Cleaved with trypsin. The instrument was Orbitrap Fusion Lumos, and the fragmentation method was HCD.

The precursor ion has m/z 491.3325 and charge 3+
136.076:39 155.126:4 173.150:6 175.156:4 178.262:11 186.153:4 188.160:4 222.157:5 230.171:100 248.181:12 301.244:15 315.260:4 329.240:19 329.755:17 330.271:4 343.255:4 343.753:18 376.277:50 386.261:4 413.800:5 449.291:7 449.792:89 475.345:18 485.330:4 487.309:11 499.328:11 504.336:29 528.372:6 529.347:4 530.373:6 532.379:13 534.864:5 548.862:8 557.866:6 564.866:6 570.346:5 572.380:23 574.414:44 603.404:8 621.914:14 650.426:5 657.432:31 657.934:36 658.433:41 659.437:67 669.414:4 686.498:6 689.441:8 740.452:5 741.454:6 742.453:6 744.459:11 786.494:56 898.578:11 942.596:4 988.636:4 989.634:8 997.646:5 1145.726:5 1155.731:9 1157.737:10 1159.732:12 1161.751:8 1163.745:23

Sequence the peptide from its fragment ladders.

The precursor sits at m/z 491.3325 with charge 3+, so the neutral mass is 1470.976 Da.

Starting from water plus a proton (19.018), the y series reads from the C-terminus:
y1 376.277: +357.259 = K(+229.16)
y2 475.345: +99.068 = V
y3 574.414: +99.069 = V
y4 689.441: +115.027 = D
y5 786.494: +97.053 = P
Step from the last y ion to MH+: 685.49 = a gap that fits K(+229.16) + V, after taking off the terminal +229.16 (order open)

Here is the b series, read from the N-terminus and starting from a proton (1.007):
b1 329.240: +328.233 = V with the terminal +229.16
b2 686.498: +357.258 = K(+229.16)
b4 898.578: +212.080 = a gap that fits D + P (order open)
b5 997.646: +99.068 = V
Going from the last b ion to the whole peptide (MH+ minus water): 456.33 = a gap that fits K(+229.16) + V (order open)

This spectrum was matched to [TMT6plex]-VK[TMT6plex]PDVVK[TMT6plex], which has a computed mass of 1470.974 Da.

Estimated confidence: 0.99
What each peak is: 230.171 whole tag | 301.244 a1 | 329.240 b1 | 343.753 b2++ | 376.277 y1 | 449.792 b4++ | 475.345 y2 | 485.330 p-H2O+++ | 499.328 b5++ | 548.862 b6++ | 570.346 int K[TMT6plex]PD | 572.380 y6++ | 574.414 y3 | 669.414 int K[TMT6plex]PDV | 686.498 b2 | 689.441 y4 | 786.494 y5 | 898.578 b4 | 997.646 b5